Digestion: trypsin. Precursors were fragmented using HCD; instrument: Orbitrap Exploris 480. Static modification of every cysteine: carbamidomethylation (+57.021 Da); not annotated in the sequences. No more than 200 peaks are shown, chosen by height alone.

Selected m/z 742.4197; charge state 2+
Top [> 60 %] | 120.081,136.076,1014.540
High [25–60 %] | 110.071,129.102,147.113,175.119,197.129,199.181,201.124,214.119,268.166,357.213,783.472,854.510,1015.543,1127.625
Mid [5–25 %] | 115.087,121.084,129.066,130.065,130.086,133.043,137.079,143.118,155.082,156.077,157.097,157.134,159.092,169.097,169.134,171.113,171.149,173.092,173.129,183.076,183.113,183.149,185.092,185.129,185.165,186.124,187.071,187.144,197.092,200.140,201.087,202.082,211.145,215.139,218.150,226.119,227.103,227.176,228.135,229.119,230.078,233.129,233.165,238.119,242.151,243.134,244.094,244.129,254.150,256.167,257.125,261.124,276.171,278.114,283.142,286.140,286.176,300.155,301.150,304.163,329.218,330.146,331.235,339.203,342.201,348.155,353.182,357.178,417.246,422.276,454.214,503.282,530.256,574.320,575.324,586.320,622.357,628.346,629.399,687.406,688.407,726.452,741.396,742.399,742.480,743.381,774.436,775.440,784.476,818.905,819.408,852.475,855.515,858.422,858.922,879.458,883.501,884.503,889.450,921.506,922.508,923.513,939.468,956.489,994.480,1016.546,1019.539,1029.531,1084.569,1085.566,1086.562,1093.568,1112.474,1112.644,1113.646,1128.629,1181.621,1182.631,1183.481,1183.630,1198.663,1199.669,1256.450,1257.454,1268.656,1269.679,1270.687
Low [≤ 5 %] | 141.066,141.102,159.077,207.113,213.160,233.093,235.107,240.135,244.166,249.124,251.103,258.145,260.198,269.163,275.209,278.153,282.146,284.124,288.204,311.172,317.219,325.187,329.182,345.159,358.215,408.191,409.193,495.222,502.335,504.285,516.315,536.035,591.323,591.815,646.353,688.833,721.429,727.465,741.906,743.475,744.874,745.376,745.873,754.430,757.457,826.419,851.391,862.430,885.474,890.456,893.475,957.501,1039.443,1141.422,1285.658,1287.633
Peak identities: immonium C(cam) 133.04; y1 175.12; a2 187.14; b2-H2O 197.13; b2 215.14; int(AGP) 226.12; int(TAA) 244.13; int(AAI) 256.17; b3-H2O 268.17; b3 286.18; y2 304.16; a4 329.22; b4-H2O 339.20; int(VLE) 342.20; int(AIC) 345.16; b4 357.21; b4 iso1 358.22; y3 417.25; y4 516.32; y11-NH3^2 591.32; y5 629.40; y6 726.45; y7 783.47; y7 iso1 784.48; y8 854.51; y8 iso1 855.52; y9 1014.54; y9 iso1 1015.54; y9 iso2 1016.55; y10 1127.63; y10 iso1 1128.63; y11 1198.66; y11 iso1 1199.67
Peptide: LTAAICAGPIVLER (0.99)
Calculated monoisotopic mass: 1482.8228 Da
Precursor mass error: +1.4 ppm
Explained intensity: 29%
Cleavages seen: 12 of 13
Precursor neutral mass: 1482.825 Da
Residues whose order the peaks leave open: L1-T2